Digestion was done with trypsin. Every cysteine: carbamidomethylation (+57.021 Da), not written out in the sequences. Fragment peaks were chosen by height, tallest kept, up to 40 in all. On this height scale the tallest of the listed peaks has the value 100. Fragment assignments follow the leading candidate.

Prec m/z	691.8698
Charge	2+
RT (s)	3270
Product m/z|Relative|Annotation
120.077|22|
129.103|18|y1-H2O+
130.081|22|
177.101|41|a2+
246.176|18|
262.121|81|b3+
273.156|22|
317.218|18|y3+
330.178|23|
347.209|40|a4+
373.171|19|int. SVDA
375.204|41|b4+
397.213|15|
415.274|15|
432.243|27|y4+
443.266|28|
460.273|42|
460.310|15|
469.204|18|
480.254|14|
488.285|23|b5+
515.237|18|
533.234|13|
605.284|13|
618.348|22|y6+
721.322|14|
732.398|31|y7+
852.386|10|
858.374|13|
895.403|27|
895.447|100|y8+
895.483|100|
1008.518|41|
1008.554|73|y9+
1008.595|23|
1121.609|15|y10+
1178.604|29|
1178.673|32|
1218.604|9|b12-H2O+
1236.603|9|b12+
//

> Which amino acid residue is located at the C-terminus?
It is lysine (K).

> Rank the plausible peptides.
GFGLIYNSVDAVK [99%]